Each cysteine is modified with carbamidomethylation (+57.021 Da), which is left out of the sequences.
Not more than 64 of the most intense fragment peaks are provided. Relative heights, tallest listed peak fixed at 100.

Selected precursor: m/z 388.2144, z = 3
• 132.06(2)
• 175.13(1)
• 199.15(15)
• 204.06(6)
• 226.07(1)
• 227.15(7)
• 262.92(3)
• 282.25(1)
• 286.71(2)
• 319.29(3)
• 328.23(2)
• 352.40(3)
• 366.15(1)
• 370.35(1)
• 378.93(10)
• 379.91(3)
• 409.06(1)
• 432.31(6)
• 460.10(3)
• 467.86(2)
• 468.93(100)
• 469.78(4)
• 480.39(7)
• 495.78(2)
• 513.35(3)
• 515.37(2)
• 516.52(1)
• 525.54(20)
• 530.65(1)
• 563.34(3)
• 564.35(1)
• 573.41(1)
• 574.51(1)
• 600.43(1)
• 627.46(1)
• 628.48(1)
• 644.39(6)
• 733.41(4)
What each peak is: 204.06: y2 +GK, 319.29: y3 +D, 432.31: y4 +I, 563.34: y5 +M, 468.93: y8++ +NKM, 525.54: y9++ +I, 227.15: b2 +LI, 480.39: b8++, 199.15: a2, 564.35: y5 isotope
Top candidate: LINKMMIDGK
How sure: secure
Runners-up: nothing close
Mods: none
Theoretical neutral mass: 1161.6250 Da
Precursor error: -3.1 ppm
Share of listed intensity explained: 71%
Bonds covered: 6 of 9
Precursor neutral mass: 1161.621 Da

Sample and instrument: The biological material was derived from Bacillus subtilis subsp. subtilis str. 168. Conditions of this sample: strain: 168 trp+; material: cells (intracellular proteins); extract: Arg-C digest; method: LTQ Orbitrap Elite, CID. The fragmentation method was CID. MS2 resolution: low (0.5 m/z tolerance).